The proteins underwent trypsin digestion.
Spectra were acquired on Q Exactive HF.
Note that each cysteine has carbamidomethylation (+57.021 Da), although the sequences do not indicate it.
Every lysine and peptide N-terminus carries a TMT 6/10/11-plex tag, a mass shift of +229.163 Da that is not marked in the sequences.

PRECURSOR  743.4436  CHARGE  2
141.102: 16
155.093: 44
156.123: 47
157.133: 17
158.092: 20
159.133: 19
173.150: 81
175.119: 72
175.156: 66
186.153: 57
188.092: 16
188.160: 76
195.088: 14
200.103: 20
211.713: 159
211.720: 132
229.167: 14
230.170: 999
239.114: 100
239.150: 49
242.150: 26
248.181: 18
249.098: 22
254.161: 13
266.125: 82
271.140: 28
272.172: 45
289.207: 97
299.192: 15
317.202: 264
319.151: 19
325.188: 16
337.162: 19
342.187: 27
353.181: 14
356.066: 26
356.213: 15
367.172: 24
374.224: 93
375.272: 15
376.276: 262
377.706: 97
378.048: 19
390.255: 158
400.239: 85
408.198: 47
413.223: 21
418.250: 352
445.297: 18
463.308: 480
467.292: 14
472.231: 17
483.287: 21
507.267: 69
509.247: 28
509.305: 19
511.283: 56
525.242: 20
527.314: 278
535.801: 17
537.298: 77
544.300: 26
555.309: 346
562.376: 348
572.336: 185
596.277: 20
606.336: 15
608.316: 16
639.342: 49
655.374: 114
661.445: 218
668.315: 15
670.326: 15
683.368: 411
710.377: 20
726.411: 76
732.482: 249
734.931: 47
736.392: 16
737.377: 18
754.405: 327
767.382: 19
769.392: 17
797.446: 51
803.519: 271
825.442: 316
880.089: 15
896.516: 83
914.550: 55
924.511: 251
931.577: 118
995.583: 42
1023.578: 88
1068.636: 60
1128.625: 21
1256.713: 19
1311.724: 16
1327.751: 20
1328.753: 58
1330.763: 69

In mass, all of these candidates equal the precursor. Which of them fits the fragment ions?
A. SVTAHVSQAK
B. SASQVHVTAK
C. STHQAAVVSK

Which one? C, STHQAAVVSK. Matched b and y ions by option: 3 for A, 2 for B and 18 for C.

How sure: 99%
Peak annotations:
200.10,int(QA)
230.17,whole tag
239.11,int(TH)
242.15,int(AAV)
266.13,int(HQ)
271.14,int(QAA)
289.21,a1
317.20,b1
337.16,int(HQA)
367.17,int(THQ)
376.28,y1
377.71,b5^2
390.26,a2
400.24,b2-H2O
408.20,int(HQAA)
413.22,b6^2
418.25,b2
445.30,y2-H2O
463.31,y2
527.31,a3
537.30,b3-H2O
555.31,b3
562.38,y3
655.37,a4
661.45,y4
683.37,b4
726.41,a5
732.48,y5
734.93,parent-NH3^2
736.39,b5-H2O
737.38,b5-NH3
754.41,b5
797.45,a6
803.52,y6
825.44,b6
896.52,a7
914.55,y7-NH3
924.51,b7
931.58,y7
995.58,a8
1023.58,b8
1068.64,y8